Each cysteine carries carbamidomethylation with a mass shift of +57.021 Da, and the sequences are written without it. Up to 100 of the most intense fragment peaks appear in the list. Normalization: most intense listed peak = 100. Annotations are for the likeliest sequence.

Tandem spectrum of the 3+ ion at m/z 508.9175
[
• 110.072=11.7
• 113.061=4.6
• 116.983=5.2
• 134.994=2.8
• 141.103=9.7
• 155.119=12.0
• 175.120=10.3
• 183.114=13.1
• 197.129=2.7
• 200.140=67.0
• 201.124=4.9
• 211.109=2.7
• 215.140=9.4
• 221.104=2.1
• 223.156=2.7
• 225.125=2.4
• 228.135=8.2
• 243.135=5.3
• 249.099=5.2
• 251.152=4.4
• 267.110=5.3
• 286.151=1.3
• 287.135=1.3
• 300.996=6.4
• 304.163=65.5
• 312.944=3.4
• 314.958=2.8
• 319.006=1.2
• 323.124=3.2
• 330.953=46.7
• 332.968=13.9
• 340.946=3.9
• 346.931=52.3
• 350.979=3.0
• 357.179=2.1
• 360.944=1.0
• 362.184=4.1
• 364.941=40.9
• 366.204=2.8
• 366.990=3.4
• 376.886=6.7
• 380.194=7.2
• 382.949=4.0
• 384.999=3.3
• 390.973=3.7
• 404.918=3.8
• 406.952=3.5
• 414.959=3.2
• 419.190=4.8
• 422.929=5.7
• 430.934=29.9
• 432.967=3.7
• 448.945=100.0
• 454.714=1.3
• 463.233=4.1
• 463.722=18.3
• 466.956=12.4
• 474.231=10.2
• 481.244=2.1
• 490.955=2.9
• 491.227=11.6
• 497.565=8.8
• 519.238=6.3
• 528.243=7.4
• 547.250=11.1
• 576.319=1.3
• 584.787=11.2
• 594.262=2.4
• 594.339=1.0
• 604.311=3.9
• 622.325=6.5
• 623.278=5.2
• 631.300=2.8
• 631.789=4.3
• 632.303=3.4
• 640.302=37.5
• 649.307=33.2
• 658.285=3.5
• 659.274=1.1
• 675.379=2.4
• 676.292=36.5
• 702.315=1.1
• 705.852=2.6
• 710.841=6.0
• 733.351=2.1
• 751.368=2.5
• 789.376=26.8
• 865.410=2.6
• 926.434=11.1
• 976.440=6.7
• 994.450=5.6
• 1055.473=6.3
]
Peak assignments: 175.120 (y1 +R); 304.163 (y2 +E); 419.190 (y3 +D); 547.250 (y4 +Q); 676.292 (y5 +E); 789.376 (y6 +I); 926.434 (y7 +H); 463.722 (y7^2); 1055.473 (y8 +E); 528.243 (y8^2); 584.787 (y9^2 +L); 649.307 (y10^2 +E); 705.852 (y11^2 +I); 228.135 (b2 +NI); 357.179 (b3 +E); 286.151 (y2-H2O); 287.135 (y2-NH3); 658.285 (y5-H2O); 454.714 (y7-H2O^2); 519.238 (y8-H2O^2); 640.302 (y10-H2O^2); 211.109 (b2-NH3); 200.140 (a2); 215.140 (internal-IE-CO); 223.156 (internal-HI-CO); 225.125 (internal-IE-H2O); 243.135 (internal-IE); 249.099 (internal-EH-H2O); 251.152 (internal-HI); 267.110 (internal-EH); 362.184 (internal-LEH-H2O); 380.194 (internal-LEH); 110.072 (H immonium)
Suggested sequence: NIELEHIEQDER (high, 99%)
Elemental formula: C63H101N19O25
Monoisotopic mass: 1523.7216 Da
Explained intensity: 45%
Bonds covered: 11 of 11
Source protein: Neural cell adhesion molecule L1-like protein (CHL1, O00533)
Protein's organism: Homo sapiens
Precursor neutral mass: 1523.731 Da
Stretches of unproven order: none

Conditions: Organism: Homo sapiens. Precursors were fragmented using HCD.